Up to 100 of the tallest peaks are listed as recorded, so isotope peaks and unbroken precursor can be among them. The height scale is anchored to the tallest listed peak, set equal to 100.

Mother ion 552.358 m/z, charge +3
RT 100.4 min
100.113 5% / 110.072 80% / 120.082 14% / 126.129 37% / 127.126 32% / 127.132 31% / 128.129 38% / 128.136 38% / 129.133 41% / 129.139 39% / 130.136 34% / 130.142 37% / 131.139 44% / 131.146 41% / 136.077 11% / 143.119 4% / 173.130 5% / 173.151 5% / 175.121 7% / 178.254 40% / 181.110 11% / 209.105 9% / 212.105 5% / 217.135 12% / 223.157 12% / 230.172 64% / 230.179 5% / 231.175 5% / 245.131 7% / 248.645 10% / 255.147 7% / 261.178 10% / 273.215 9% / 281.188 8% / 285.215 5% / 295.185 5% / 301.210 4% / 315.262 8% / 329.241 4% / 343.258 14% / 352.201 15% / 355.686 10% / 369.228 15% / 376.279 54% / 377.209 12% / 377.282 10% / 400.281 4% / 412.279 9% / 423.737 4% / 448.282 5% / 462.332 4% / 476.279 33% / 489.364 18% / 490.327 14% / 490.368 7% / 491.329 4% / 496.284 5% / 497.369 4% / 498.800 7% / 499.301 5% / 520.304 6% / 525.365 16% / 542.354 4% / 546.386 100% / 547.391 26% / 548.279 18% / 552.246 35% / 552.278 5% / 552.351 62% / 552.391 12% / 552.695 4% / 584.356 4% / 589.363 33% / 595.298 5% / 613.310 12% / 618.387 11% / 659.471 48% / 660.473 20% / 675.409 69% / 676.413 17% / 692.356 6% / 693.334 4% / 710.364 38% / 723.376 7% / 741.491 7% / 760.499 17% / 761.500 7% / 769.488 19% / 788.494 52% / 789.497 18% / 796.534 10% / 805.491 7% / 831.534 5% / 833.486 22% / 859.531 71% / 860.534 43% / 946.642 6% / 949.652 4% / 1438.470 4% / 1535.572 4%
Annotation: 376.279 (y1), 489.364 (y2), 546.386 (y3), 659.471 (y4), 796.534 (y5), 343.258 (b1), 490.327 (b2), 618.387 (b3), 675.409 (b4), 788.494 (b5), 859.531 (b6), 498.800 (b7++), 315.262 (a1), 462.332 (a2), 760.499 (a5), 831.534 (a6), 181.110 (internal AH-CO), 209.105 (internal AH), 110.072 (Imm-H), 120.082 (Imm-F), 230.172 (intact tag), 126.129 (reporter ion), 127.126 (reporter ion), 127.132 (reporter ion), 128.129 (reporter ion), 128.136 (reporter ion), 129.133 (reporter ion), 129.139 (reporter ion), 130.136 (reporter ion), 130.142 (reporter ion), 131.139 (reporter ion), 131.146 (reporter ion), 231.175 (intact tag isotope), 377.282 (y1 isotope), 490.368 (y2 isotope), 491.329 (b2 isotope), 499.301 (b7++ isotope), 547.391 (y3 isotope), 660.473 (y4 isotope), 676.413 (b4 isotope), 761.500 (a5 isotope), 789.497 (b5 isotope), 860.534 (b6 isotope)
Peptide call: (+229.16)-LFQGIAHIGIK(+229.16)
Assignment confidence: 99%
Mods: a TMT 6/10/11-plex tag on the N-terminus and a TMT 6/10/11-plex tag on K11
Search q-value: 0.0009
Observed mass: 1654.052 Da
Order not fixed by the main ion series: none

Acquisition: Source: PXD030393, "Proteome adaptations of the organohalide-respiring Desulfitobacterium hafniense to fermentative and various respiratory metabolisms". Sample organism: Desulfitobacterium hafniense DCB-2. Recorded for this sample: strain: DCB-2; material: cells; extract: OFF-Gel peptide fraction; fraction: 12. enzyme=trypsin. The measurements used Orbitrap Fusion Lumos as the mass spectrometer and HCD for fragmentation.